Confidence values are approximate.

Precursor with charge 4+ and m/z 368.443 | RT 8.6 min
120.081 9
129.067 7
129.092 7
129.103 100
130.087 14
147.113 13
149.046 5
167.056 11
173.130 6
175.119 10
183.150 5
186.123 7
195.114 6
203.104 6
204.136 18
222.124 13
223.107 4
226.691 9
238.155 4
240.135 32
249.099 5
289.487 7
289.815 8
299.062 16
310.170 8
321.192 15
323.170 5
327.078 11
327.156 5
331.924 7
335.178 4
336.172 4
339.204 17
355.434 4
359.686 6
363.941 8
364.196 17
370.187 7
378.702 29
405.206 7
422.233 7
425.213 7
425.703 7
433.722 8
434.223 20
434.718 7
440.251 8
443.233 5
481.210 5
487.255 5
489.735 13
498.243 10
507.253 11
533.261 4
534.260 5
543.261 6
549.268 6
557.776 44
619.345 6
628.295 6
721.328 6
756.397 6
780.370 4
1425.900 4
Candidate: EKVTEQHRQMGK
Match confidence: 0.99
Mods: none
Molecular formula: C60H103N21O20S
Share of listed intensity explained: 55%
Bonds covered: 8 of 11
Protein match: Insulin-like growth factor-binding protein 2 (IGFBP2, P18065)
Species: Homo sapiens
Neutral mass: 1469.743 Da
Order taken from the database: E1-K2, E5-Q6, R8-Q9
Marked peaks: y1-H2O 129.103, y9^2+ 557.776, b2-H2O 240.135, y6^2+ 378.702, y7-NH3^2+ 434.223, y2 204.136, b3-H2O 339.204, y1-NH3 130.087, y1 147.113, y8^2+ 507.253, y8-H2O^2+ 498.243, parent-H2O^4+ 363.941, y5^2+ 310.170, b4-H2O 440.251, y6-NH3^2+ 370.187, y10^3+ 405.206, y2-H2O 186.123, y5 619.345, y9-NH3^2+ 549.268, y6 756.397, y3 335.178

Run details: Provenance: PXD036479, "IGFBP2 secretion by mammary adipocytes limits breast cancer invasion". The sample originates from Homo sapiens. The sample: material: conditioned medium; extract: GFP-trap immunoprecipitation after DTBP cross-linking. Proteins were proteolysed with trypsin. MS instrument: Q Exactive HF | fragmentation: HCD.